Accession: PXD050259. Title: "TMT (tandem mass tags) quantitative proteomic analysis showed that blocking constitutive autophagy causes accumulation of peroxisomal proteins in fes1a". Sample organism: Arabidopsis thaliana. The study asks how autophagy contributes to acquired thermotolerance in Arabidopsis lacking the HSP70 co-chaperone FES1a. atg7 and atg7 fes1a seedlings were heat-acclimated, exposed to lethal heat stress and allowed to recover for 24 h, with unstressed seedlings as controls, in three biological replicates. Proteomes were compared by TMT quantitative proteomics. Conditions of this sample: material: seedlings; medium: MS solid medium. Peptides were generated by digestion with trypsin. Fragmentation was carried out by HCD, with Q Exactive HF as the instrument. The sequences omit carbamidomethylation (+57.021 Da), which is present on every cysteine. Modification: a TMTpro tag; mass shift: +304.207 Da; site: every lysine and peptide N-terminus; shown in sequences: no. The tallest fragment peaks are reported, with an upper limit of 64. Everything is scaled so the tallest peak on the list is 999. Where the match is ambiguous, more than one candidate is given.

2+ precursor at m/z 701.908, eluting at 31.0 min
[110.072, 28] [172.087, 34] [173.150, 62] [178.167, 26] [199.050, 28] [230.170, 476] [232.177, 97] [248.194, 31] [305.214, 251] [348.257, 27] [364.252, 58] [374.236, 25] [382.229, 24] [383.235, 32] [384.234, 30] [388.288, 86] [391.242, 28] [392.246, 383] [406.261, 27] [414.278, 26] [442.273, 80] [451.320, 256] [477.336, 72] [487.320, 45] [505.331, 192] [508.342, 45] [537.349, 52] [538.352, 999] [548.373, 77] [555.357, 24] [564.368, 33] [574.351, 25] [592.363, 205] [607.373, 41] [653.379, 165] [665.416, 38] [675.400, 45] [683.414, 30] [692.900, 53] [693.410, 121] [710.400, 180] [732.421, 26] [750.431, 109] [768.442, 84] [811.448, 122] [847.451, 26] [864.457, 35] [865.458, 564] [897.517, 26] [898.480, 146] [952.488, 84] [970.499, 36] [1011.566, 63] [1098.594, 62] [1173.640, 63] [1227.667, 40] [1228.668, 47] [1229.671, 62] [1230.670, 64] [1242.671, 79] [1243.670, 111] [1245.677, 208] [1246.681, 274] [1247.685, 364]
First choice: SISTGDSK
Posterior probability: 0.70
Alternative assignments: anything else - 0.30
Assignments: 305.214 tag ion; 364.252 a1; 392.246 b1; 451.320 y1; 477.336 a2; 487.320 b2-H2O; 505.331 b2; 538.352 y2; 564.368 a3; 574.351 b3-H2O; 592.363 b3; 653.379 y3; 665.416 a4; 675.400 b4-H2O; 692.900 p-H2O++; 693.410 b4; 710.400 y4; 732.421 b5-H2O; 750.431 b5; 811.448 y5; 847.451 b6-H2O; 865.458 b6; 898.480 y6; 952.488 b7; 1011.566 y7